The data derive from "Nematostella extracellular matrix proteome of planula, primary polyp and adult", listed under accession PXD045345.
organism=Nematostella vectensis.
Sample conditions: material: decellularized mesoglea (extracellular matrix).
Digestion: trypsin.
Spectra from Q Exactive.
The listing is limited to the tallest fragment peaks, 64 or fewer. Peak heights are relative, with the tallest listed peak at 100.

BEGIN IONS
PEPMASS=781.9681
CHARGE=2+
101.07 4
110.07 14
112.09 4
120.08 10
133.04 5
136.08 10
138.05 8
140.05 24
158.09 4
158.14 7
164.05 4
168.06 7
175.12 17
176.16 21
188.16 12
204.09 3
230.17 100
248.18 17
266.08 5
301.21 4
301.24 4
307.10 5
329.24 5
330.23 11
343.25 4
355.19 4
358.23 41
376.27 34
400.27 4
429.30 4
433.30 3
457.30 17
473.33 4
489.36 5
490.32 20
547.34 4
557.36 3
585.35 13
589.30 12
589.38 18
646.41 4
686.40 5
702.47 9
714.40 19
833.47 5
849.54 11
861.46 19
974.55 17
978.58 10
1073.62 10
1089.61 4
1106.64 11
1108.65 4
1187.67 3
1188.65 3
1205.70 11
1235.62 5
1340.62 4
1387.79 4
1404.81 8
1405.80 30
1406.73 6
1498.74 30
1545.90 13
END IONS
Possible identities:
  (tmt)-QVQEFIVNK(tmt), 99%
PTMs: a TMT 6/10/11-plex tag on the N-terminus and a TMT 6/10/11-plex tag on K9
Calculated monoisotopic mass: 1561.9234 Da
Mass error: -1.1 ppm
Backbone bonds with an ion: 8 of 8
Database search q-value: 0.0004
Protein match: Symplekin/Pta1 N-terminal domain-containing protein (NEMVEDRAFT_v1g131016, A7STE5)
Position in protein: 22-30
Residues whose order the peaks leave open: none
Matched peaks: 101.07 immonium Q, 120.08 immonium F, 230.17 cleaved tag, 330.23 a1, 358.23 b1, 376.27 y1, 429.30 a2, 457.30 b2, 490.32 y2, 557.36 a3, 585.35 b3, 589.38 y3, 686.40 a4, 702.47 y4, 714.40 b4, 833.47 a5, 849.54 y5, 861.46 b5, 974.55 b6, 978.58 y6, 1073.62 b7, 1089.61 y7-NH3, 1106.64 y7, 1205.70 y8